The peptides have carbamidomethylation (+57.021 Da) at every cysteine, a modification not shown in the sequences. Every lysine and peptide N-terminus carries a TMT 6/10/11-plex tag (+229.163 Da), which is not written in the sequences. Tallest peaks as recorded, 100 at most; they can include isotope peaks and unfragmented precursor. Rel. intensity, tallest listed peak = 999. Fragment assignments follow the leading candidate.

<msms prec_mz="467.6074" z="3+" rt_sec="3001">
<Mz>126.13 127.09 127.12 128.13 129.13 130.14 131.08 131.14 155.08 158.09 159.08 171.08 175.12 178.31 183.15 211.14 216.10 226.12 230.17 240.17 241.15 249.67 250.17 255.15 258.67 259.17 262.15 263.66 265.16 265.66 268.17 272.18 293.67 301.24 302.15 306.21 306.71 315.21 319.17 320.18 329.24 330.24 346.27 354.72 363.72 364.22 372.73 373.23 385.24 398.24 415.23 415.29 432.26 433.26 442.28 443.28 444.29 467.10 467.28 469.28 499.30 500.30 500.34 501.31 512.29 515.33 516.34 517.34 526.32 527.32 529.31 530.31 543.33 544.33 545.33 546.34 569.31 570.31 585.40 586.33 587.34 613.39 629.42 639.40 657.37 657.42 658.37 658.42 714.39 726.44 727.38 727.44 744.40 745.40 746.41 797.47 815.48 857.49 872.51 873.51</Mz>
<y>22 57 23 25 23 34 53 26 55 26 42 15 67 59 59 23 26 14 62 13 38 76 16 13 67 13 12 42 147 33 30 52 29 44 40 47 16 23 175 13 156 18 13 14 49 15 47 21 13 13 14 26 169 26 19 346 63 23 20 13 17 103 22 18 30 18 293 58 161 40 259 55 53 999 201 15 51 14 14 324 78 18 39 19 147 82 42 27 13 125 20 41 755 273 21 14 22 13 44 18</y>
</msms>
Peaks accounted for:
175.12	y1 +R
262.15	y2 +S
319.17	y3 +G
432.26	y4 +L
529.31	y5 +P
265.16	y5(2+)
586.33	y6 +G
293.67	y6(2+)
657.37	y7 +A
744.40	y8 +S
857.49	y9 +I
329.24	b1 +V
443.28	b2 +N
544.33	b3 +T
657.42	b4 +I
815.48	b6 +SA
872.51	b7 +G
158.09	y1-NH3
302.15	y3-NH3
415.23	y4-NH3
512.29	y5-NH3
569.31	y6-NH3
727.38	y8-NH3
526.32	b3-H2O
639.40	b4-H2O
726.44	b5-H2O
797.47	b6-H2O
301.24	a1
415.29	a2
516.34	a3
629.42	a4
127.09	int. GP-CO
131.08	int. SA-CO
155.08	int. GP
159.08	int. SA
183.15	int. PL-CO
211.14	int. PL
216.10	int. NT
226.12	int. AGP
268.17	int. GPL
230.17	intact tag
126.13	tag reporter
127.12	tag reporter
128.13	tag reporter
129.13	tag reporter
130.14	tag reporter
131.14	tag reporter
265.66	y5(2+)+i
320.18	y3+i
330.24	b1+i
433.26	y4+i
444.29	b2+i
517.34	a3+i
527.32	b3-H2O+i
530.31	y5+i
545.33	b3+i
546.34	b3+2i
570.31	y6-NH3+i
587.34	y6+i
658.37	y7+i
658.42	b4+i
727.44	b5-H2O+i
745.40	y8+i
746.41	y8+2i
873.51	b7+i
Interpretation: VNTISAGPLGSR
Conf.: 0.99
Mods: only the fixed ones | Explained intensity: 86% | Bond coverage: 11 of 11 | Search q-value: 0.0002 | Precursor neutral mass: 1399.800 Da

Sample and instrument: Sample species: Arabidopsis thaliana. Sample conditions: strain: Col-4; material: seedlings; genotype: wild type; medium: half-strength Murashige and Skoog, 1% sucrose, agar; fraction: 5. enzyme=trypsin. The measurements used Orbitrap Fusion Lumos as the mass spectrometer and HCD for fragmentation.